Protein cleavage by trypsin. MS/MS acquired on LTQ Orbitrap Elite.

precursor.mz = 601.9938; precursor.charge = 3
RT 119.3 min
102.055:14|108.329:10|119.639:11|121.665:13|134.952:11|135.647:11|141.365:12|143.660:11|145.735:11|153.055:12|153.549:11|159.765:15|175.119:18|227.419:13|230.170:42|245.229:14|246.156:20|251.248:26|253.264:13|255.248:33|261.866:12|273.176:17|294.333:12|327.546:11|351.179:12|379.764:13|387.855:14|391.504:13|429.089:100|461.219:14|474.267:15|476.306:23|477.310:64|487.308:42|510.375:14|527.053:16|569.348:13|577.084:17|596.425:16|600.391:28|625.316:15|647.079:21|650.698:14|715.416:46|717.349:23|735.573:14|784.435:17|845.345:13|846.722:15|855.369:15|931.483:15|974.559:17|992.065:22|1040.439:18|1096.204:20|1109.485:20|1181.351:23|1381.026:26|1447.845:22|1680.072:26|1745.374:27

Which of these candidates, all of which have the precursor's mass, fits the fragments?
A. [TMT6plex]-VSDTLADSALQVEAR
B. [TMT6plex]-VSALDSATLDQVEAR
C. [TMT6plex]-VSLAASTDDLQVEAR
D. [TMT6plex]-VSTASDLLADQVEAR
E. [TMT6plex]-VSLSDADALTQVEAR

Which one? B, [TMT6plex]-VSALDSATLDQVEAR. The counts of b and y ions that match are 5 for A, 8 for B, 5 for C, 4 for D and 3 for E.

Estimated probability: 0.99
Peak labels: 175.12 [y(1)+], 246.16 [y(2)+], 474.27 [y(4)+], 717.35 [y(6)+], 931.48 [y(8)+], 487.31 [b(3)+], 600.39 [b(4)+], 715.42 [b(5)+], 784.44 [b(6)-H2O+], 102.06 [imm E], 230.17 [intact tag]